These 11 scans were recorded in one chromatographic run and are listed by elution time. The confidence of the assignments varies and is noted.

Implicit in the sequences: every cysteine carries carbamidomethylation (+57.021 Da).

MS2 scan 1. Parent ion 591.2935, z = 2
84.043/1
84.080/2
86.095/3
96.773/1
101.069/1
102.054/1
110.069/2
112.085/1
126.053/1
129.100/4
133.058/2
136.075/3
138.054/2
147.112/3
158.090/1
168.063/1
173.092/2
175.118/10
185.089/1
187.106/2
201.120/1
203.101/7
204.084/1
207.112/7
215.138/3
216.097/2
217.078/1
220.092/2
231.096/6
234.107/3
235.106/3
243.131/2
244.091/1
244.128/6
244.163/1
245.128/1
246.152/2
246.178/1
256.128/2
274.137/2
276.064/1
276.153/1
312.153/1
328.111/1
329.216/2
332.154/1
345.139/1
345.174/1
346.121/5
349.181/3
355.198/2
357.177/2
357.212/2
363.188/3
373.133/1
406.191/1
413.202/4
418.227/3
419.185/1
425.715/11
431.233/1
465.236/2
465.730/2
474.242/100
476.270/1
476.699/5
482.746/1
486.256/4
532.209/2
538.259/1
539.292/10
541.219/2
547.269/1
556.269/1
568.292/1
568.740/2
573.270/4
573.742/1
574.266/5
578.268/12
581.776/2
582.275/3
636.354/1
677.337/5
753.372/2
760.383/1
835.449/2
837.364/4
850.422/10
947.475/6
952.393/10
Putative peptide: AYPPGQHGQAR, probable, 90%
Ions assigned: y1 175.118; y2 246.152; y4 431.233; y5 568.292; y7 753.372; y8 850.422; y8++ 425.715; y9 947.475; y9++ 474.242; b2 235.106; y1-NH3 158.090; y9-NH3++ 465.730; a2 207.112; internal-PPGQHG 574.266; imm Q-NH3 84.043; imm Q 101.069; imm H 110.069; imm R-NH3 112.085; imm Y 136.075

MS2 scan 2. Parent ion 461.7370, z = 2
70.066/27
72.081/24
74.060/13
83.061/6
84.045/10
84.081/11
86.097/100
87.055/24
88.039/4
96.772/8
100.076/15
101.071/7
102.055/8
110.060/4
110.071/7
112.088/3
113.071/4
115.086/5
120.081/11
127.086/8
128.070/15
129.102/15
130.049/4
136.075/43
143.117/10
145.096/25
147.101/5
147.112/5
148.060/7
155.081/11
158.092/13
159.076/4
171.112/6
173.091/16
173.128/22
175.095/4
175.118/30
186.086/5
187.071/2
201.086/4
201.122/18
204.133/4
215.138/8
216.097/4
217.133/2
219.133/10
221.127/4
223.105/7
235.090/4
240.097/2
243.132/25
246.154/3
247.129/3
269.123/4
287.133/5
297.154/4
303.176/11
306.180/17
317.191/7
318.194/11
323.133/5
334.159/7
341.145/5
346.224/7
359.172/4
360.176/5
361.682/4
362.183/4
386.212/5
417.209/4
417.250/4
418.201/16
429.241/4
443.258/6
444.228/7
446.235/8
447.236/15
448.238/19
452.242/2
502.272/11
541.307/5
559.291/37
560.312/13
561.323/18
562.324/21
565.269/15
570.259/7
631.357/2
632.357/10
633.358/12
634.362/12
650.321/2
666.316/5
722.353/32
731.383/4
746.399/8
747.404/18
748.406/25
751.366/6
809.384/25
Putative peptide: ISYGGAQAR, likely, 75% or something unlisted, unlikely, 25%
Ions assigned: y1 175.118; y2 246.154; y5 502.272; y6 559.291; y7 722.353; y7++ 361.682; y8 809.384; b2 201.122; y1-NH3 158.092; a2 173.128; internal-GGA 186.086; imm Q-NH3 84.045; imm L/I 86.097; imm Q 101.071; imm R-NH3 112.088; imm Y 136.075

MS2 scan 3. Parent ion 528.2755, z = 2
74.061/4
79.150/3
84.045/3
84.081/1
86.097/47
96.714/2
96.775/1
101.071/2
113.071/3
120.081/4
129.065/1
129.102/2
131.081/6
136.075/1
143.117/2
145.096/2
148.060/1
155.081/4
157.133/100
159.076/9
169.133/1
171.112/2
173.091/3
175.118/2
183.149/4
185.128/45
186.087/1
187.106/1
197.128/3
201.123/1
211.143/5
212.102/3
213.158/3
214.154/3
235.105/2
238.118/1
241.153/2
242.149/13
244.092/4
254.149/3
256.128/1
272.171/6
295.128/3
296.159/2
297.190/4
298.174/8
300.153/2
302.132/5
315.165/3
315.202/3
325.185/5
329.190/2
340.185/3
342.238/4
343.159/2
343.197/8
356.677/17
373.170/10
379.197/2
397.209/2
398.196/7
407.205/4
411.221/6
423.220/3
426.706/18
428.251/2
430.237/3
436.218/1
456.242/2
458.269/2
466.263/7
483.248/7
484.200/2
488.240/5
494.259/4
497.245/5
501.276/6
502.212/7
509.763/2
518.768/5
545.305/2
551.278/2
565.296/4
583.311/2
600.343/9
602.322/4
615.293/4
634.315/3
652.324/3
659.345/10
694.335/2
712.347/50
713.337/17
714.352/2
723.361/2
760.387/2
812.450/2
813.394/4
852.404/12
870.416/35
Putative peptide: not identified

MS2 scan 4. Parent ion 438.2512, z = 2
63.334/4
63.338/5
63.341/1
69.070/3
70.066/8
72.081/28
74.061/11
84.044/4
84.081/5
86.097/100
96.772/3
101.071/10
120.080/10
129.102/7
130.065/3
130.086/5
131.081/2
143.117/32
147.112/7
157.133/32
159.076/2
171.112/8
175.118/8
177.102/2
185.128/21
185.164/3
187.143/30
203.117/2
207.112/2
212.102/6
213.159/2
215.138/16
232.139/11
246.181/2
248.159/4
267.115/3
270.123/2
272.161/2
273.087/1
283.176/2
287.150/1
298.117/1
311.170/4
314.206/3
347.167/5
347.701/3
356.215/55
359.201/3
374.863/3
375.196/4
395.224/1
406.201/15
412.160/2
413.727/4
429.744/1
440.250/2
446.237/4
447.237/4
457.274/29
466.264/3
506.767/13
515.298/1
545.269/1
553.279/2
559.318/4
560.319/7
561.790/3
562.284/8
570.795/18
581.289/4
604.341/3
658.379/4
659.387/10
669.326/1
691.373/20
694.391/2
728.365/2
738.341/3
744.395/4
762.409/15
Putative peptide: IASFPNVK, probable, 90%
Ions assigned: y1 147.112; y2 246.181; y4 457.274; y5 604.341; y6 691.373; y7 762.409; b2 185.128; b3 272.161; y1-H2O 129.102; y1-NH3 130.086; y4-NH3 440.250; y7-H2O 744.395; a2 157.133; internal-AS-CO 131.081; internal-AS 159.076; internal-PN 212.102; internal-PNV 311.170; imm P 70.066; imm V 72.081; imm K-NH3 84.081; imm L/I 86.097; imm F 120.080

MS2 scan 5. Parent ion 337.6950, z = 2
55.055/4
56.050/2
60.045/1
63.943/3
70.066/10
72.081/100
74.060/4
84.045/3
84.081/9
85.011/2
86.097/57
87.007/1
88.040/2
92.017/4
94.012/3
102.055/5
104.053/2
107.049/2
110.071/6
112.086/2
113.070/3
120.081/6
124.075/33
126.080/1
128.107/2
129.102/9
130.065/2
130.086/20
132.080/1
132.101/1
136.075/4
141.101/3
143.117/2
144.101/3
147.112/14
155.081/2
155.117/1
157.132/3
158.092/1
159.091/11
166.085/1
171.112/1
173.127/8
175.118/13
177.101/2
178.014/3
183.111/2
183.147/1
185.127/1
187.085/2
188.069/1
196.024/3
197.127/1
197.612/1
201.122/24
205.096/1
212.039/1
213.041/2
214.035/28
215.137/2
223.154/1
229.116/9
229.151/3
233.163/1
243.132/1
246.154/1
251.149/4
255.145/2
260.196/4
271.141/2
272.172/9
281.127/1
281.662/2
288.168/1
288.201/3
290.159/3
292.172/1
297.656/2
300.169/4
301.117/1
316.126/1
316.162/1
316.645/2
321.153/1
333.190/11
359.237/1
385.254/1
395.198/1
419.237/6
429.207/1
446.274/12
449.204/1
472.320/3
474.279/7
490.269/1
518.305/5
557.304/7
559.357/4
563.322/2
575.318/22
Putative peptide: not identified

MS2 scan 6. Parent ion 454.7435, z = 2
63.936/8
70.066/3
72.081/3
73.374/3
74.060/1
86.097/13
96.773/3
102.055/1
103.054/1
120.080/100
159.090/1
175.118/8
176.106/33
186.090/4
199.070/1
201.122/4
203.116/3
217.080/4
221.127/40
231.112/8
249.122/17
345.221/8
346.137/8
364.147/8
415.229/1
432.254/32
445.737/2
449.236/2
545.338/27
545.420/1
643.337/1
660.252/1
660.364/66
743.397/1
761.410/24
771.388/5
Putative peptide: TDFLSLGR, probable, 85% or something unlisted, unlikely, 15%
Ions assigned: y1 175.118; y3 345.221; y4 432.254; y5 545.338; b2 217.080; b3 364.147; y4-NH3 415.229; b2-H2O 199.070; b3-H2O 346.137; a1 74.060; parent-H2O++ 445.737; internal-LS 201.122; imm L/I 86.097; imm F 120.080

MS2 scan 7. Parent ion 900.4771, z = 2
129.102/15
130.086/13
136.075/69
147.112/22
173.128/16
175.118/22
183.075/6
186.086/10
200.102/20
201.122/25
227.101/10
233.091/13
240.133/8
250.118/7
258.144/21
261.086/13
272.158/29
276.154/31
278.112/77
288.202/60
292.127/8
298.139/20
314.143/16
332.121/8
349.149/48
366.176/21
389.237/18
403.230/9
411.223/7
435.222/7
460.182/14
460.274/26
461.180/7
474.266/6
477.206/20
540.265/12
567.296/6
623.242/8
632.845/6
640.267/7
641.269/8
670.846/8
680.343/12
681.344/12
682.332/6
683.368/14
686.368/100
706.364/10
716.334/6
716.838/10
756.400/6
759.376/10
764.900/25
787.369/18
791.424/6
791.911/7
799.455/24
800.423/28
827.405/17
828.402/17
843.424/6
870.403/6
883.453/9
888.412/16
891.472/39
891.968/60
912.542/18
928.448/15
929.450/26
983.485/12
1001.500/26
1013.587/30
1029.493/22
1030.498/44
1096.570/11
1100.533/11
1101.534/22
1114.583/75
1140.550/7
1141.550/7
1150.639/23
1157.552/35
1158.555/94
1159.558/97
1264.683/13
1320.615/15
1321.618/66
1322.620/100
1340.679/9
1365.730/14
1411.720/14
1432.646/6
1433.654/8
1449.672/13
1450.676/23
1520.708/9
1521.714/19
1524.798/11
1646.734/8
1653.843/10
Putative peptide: no reliable match

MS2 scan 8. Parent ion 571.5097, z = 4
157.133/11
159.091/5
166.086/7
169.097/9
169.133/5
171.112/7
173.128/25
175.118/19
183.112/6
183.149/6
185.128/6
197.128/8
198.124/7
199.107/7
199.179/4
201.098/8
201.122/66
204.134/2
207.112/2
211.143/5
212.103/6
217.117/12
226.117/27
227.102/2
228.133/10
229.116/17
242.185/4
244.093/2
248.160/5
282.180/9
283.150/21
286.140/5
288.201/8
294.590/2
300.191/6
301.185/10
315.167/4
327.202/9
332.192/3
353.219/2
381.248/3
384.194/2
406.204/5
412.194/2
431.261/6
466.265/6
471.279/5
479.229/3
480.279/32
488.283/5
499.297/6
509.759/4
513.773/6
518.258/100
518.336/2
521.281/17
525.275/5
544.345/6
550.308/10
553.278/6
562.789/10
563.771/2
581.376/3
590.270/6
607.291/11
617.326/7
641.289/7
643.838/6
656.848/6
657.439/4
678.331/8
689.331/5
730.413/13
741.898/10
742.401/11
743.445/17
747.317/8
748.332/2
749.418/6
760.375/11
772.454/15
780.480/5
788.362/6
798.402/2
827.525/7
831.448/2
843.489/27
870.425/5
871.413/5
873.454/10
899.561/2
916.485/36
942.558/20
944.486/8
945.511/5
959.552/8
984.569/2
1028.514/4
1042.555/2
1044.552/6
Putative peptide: unknown

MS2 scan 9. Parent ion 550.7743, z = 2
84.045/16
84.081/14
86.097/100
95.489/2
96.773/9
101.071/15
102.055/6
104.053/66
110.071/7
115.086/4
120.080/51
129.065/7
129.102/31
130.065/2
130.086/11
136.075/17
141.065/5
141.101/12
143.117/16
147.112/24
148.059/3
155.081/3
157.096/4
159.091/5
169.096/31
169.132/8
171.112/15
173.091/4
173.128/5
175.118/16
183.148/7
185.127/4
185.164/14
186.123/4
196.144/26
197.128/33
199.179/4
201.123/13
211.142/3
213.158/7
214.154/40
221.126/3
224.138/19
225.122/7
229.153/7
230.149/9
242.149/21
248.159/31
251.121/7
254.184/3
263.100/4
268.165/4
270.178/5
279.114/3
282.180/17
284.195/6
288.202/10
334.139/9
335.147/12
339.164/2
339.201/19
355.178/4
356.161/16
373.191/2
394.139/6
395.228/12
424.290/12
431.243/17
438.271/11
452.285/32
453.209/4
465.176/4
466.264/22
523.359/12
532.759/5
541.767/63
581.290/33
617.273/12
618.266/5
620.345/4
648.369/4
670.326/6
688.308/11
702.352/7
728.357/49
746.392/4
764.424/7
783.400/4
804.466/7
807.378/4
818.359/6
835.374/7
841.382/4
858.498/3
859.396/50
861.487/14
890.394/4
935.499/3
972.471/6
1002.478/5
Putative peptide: no confident match

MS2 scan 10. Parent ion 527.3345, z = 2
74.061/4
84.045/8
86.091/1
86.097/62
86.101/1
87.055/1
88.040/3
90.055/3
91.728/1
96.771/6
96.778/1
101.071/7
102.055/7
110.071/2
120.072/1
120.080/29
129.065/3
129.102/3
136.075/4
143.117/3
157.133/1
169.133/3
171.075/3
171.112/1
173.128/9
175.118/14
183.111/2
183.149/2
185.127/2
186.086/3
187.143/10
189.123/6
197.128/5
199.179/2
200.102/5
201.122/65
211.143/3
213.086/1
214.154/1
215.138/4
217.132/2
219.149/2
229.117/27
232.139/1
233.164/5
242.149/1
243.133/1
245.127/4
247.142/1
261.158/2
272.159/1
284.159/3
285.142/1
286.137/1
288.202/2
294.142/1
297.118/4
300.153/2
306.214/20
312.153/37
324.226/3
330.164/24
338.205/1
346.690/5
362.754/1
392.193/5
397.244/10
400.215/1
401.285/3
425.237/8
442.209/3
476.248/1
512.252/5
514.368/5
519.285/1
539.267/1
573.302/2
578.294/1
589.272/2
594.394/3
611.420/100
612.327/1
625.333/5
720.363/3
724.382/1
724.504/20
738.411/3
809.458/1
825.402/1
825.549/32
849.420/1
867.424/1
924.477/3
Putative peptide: DLTLPLLIR, confident, 98%
Ions assigned: y1 175.118; y2 288.202; y3 401.285; y4 514.368; y5 611.420; y5++ 306.214; y6 724.504; y6++ 362.754; y7 825.549; b2 229.117; b3 330.164; y5-NH3 594.394; b3-H2O 312.153; b4-H2O 425.237; a1 88.040; a2 201.122; internal-LP-CO 183.149; internal-LT-CO 187.143; internal-LT-H2O 197.128; internal-LP 211.143; internal-LT 215.138; internal-LPL 324.226; imm T 74.061; imm L/I 86.097

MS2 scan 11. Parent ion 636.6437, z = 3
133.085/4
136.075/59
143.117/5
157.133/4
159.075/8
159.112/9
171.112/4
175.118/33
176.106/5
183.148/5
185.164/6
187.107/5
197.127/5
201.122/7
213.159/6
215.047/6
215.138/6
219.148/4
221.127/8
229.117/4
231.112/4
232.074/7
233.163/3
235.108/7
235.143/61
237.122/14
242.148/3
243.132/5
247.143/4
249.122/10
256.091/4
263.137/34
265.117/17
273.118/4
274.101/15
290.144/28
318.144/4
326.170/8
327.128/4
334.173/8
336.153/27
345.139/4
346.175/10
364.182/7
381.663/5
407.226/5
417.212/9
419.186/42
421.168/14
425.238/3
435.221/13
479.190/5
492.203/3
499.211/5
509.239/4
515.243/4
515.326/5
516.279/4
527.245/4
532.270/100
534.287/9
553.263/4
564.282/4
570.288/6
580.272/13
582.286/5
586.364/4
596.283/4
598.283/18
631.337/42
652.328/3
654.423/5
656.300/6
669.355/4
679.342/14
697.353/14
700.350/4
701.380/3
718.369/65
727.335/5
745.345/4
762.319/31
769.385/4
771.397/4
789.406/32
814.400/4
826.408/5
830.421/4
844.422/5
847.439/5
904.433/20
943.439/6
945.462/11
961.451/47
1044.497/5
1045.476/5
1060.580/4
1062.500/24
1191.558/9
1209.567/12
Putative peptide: YVTYATFTGDASVLEDR, probable, 90%
Ions assigned: y1 175.118; y2 290.144; y3 419.186; y4 532.270; y5 631.337; y6 718.369; y7 789.406; y8 904.433; y9 961.451; y10 1062.500; y11 1209.567; b2 263.137; b3 364.182; b4 527.245; b5 598.283; y2-NH3 273.118; y4-NH3 515.243; y7-H2O 771.397; y9-H2O 943.439; y10-H2O 1044.497; y10-NH3 1045.476; y11-H2O 1191.558; y11-H2O++ 596.283; b3-H2O 346.175; b4-H2O 509.239; b5-H2O 580.272; a2 235.143; a5 570.288; internal-TG 159.075; internal-SV-CO 159.112; internal-VL-CO 185.164; internal-SV 187.107; internal-VT 201.122; internal-VL 213.159; internal-LE-CO 215.138; internal-TF-CO 221.127; internal-TF-H2O 231.112; internal-YA 235.108; internal-TY-CO 237.122; internal-LE 243.132; internal-TF 249.122; internal-TGD-H2O 256.091; internal-TY 265.117; internal-TGD 274.101; internal-TYA-H2O 318.144; internal-TYA 336.153; internal-TGDA 345.139; internal-FTGD 421.168; internal-VTYA 435.221; imm Y 136.075
Probably co-isolated: ACPLDVLEM[+15.9949]VPWDGCK [z=3] - b2 232.074; y4 479.190; b6 656.300; y6 762.319; b7 769.385

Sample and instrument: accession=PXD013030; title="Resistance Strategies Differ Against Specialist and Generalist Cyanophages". The sample: organism: Synechococcus; treatment: cyanophage infection. Digestion: trypsin. Which instrument and fragmentation? Q Exactive and HCD.